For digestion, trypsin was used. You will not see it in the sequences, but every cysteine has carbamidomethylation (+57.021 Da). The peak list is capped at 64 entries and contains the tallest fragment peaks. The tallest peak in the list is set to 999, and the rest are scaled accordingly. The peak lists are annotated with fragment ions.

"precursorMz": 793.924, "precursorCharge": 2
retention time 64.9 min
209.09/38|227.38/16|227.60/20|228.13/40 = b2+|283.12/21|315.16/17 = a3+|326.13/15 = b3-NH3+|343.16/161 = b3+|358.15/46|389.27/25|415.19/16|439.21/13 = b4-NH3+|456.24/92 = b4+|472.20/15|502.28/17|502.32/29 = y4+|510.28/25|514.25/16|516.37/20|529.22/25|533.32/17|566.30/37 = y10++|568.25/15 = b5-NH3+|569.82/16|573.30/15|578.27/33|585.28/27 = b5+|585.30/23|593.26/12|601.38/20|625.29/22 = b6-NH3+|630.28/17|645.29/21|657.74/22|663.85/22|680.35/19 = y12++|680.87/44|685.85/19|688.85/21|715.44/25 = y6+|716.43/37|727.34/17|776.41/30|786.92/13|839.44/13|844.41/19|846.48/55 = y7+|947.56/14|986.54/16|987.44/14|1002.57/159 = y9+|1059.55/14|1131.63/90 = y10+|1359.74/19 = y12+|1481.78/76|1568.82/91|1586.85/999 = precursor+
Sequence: NLDIEGVMNVLNKK
Chance of being right: 90%
PTMs: none
Share of listed intensity explained: 66%
Cleavages seen: 7 of 13
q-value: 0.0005
Order taken from the database: N1-L2, G6-V7, N9-V10, L11-K14